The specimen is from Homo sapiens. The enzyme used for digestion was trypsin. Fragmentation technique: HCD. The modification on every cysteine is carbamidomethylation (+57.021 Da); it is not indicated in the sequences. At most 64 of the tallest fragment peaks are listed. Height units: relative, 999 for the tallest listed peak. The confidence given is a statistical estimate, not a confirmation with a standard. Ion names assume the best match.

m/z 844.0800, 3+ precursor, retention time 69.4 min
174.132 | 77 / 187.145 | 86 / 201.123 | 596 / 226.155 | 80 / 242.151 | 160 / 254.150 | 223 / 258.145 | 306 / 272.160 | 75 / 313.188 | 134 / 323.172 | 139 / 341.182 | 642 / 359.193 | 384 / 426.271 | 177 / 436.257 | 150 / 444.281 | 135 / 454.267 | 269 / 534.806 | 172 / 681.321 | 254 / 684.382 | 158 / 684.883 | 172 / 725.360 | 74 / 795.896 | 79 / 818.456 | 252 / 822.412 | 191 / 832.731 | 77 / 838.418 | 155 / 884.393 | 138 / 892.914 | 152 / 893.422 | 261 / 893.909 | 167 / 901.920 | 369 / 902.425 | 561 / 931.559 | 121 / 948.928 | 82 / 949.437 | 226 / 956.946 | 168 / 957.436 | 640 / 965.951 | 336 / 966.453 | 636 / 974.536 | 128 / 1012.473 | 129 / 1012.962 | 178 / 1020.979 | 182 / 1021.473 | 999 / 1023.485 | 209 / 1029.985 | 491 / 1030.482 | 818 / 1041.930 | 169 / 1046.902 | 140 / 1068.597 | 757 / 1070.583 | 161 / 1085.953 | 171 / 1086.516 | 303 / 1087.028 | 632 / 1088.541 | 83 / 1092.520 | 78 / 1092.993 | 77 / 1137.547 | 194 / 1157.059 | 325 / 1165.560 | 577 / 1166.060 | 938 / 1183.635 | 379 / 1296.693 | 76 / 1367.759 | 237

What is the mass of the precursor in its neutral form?
2529.218 Da [(m/z − 1.00728) × 3].

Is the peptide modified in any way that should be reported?
No reportable modification.

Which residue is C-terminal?
Residue: lysine (K).

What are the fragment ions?
818.46 y6, 1068.60 y8, 534.81 y8^2+, 1183.64 y9, 1296.69 y10, 1367.76 y11, 684.38 y11^2+, 901.92 y14^2+, 965.95 y15^2+, 1029.99 y16^2+, 1086.52 y17^2+, 1165.56 y19^2+, 201.12 b2, 258.15 b3, 359.19 b4, 892.91 y14-H2O^2+, 893.42 y14-NH3^2+, 956.95 y15-H2O^2+, 957.44 y15-NH3^2+, 1020.98 y16-H2O^2+, 1021.47 y16-NH3^2+, 1157.06 y19-NH3^2+, 341.18 b4-H2O, 454.27 b5-H2O, 838.42 precursor-NH3^3+, 242.15 internal-IQ, 254.15 internal-LGT-H2O, 272.16 internal-LGT, 684.88 y11^2+ 13C, 902.43 y14^2+ 13C, 966.45 y15^2+ 13C, 1030.48 y16^2+ 13C, 1166.06 y19^2+ 13C

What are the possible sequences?
1. SLGTIQQCCDAIDHLCRIIEK (0.99)

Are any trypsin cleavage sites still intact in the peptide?
The number of missed sites is 1: after R17.